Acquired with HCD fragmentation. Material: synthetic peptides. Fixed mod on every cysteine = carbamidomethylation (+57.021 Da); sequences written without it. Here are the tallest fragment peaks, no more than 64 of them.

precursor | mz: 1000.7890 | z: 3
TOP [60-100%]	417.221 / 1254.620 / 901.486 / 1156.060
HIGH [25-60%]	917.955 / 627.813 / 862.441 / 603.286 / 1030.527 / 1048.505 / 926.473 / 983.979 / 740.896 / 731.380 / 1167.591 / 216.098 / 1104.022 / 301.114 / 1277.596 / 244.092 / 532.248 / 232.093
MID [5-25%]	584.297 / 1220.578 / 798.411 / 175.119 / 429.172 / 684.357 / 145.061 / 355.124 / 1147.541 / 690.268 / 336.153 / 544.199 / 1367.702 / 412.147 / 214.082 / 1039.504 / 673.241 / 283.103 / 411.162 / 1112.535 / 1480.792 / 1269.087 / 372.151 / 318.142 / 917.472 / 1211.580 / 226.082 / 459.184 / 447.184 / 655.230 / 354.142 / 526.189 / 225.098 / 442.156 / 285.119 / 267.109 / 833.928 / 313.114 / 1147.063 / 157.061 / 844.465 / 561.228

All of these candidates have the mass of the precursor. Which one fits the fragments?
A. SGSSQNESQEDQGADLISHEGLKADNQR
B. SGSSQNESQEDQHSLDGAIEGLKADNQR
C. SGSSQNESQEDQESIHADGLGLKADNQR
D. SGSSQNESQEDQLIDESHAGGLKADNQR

Answer: A
b and y ions with a match: 31 for A, 21 for B, 20 for C and 20 for D.

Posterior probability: 99%
Peak annotations:
m/z 175.119: y1
m/z 417.221: y3
m/z 532.248: y4
m/z 603.286: y5
m/z 731.380: y6
m/z 844.465: y7
m/z 901.486: y8
m/z 1030.527: y9
m/z 1167.591: y10
m/z 584.297: y10++
m/z 1254.620: y11
m/z 627.813: y11++
m/z 1367.702: y12
m/z 684.357: y12++
m/z 1480.792: y13
m/z 740.896: y13++
m/z 798.411: y14++
m/z 833.928: y15++
m/z 862.441: y16++
m/z 926.473: y17++
m/z 983.979: y18++
m/z 1048.505: y19++
m/z 1112.535: y20++
m/z 1156.060: y21++
m/z 1220.578: y22++
m/z 1277.596: y23++
m/z 145.061: b2
m/z 232.093: b3
m/z 447.184: b5
m/z 561.228: b6
m/z 690.268: b7
m/z 917.472: y17-H2O++
m/z 917.955: y17-NH3++
m/z 1039.504: y19-H2O++
m/z 1104.022: y20-NH3++
m/z 1147.541: y21-NH3++
m/z 1269.087: y23-NH3++
m/z 214.082: b3-H2O
m/z 301.114: b4-H2O
m/z 429.172: b5-H2O
m/z 544.199: b6-NH3
m/z 673.241: b7-NH3
m/z 216.098: internal-SQ
m/z 225.098: internal-SH
m/z 226.082: internal-NE-H2O
m/z 244.092: internal-NE
m/z 267.109: internal-HE
m/z 354.142: internal-SHE
m/z 372.151: internal-QNE
m/z 411.162: internal-SHEG
m/z 459.184: internal-SQNE